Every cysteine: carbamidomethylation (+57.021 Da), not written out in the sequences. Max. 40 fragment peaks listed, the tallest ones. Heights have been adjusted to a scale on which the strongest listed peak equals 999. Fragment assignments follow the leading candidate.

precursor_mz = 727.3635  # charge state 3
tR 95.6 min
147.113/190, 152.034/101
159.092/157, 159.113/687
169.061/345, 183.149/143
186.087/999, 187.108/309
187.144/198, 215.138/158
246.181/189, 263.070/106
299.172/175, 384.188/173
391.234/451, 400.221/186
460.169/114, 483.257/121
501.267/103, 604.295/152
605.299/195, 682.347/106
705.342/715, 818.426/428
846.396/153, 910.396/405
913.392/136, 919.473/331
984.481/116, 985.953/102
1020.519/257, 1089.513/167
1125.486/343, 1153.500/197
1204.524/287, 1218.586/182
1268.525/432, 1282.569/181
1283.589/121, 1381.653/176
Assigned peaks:
147.113 y1 +K
246.181 y2 +V
604.295 y5 +NED
705.342 y6 +T
818.426 y7 +I
919.473 y8 +T
1020.519 y9 +T
1381.653 y12 +VDM(ox)
186.087 b2 +GQ
299.172 b3 +L
400.221 b4 +T
1218.586 y11-CH4SO
169.061 b2-NH3
682.347 b8-H2O
159.113 int. SV-CO
187.108 int. SV
187.144 int. LT-CO
215.138 int. LT
263.070 int. DM(ox)
460.169 int. TNED
ID: GQLTGGSVVVDM(ox)TTITNEDVK (99%)
Modified residues: oxidation on M12; Theoretical neutral mass: 2179.0678 Da; From protein: YCE I like family protein (Bd2001, Q6MLK7); Protein's organism: Bdellovibrio bacteriovorus; Residues the ladder does not order: G1-Q2, G5-V9, V10-M12, N17-D19

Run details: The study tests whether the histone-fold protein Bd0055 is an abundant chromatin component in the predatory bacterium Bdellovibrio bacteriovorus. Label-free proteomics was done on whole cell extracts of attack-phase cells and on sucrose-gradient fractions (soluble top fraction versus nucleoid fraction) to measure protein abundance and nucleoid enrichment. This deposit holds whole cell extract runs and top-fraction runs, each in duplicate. Recorded for this sample: organism: Bdellovibrio bacteriovorus; material: cells; extract: whole cell extract; method: Q Exactive, HCD, 120 min gradient. The protease used was trypsin. The technique used to fragment the peptides was HCD.